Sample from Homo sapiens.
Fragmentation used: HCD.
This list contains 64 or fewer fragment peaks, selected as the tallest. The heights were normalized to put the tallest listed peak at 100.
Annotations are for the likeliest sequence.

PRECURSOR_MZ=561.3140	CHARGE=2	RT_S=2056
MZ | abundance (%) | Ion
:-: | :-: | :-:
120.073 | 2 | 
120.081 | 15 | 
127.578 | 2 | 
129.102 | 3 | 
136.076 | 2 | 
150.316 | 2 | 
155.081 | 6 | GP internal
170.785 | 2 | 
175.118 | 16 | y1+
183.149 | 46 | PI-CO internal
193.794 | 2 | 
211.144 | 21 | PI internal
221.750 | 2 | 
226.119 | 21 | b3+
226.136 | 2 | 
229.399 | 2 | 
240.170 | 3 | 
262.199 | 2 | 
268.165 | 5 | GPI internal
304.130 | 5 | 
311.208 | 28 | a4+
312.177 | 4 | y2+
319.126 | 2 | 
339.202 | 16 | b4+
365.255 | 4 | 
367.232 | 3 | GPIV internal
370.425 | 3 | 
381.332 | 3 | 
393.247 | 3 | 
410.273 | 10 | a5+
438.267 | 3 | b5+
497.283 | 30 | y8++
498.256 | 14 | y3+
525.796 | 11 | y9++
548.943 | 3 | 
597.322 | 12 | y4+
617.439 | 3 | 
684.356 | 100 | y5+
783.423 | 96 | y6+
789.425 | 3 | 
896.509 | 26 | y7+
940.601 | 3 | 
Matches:
1) AGPIVSVWHR (99%)
Monoisotopic mass: 1120.6142 Da
Precursor mass error: -0.6 ppm
Matched intensity: 87%
Organism: Homo sapiens
Order taken from the database: none